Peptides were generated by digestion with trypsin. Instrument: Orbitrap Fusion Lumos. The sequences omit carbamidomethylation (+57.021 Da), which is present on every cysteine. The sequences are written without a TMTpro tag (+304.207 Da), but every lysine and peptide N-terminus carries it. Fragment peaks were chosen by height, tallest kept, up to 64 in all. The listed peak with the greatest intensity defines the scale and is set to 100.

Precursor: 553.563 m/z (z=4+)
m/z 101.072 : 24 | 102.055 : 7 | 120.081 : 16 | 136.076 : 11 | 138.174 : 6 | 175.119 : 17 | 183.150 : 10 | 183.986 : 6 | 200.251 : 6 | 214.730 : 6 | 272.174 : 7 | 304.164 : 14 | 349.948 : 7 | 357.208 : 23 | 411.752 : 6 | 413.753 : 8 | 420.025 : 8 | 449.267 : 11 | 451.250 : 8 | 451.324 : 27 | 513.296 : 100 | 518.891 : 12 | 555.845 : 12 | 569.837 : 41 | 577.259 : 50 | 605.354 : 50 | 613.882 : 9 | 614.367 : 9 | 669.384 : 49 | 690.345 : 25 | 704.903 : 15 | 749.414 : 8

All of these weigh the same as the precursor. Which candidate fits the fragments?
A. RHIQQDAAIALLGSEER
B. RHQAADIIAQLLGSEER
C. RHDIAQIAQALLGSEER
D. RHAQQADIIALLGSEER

Answer: C
Matching the b and y ions to the spectrum gives 6 for A, 6 for B, 12 for C and 6 for D.

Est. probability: 0.99
Explained peaks: 175.12 [y1] | 304.16 [y2] | 577.26 [y5] | 690.35 [y6] | 357.21 [b3(2+)] | 413.75 [b4(2+)] | 449.27 [b5(2+)] | 513.30 [b6(2+)] | 569.84 [b7(2+)] | 605.35 [b8(2+)] | 669.38 [b9(2+)] | 704.90 [b10(2+)] | 101.07 [Imm-Q] | 102.06 [Imm-E]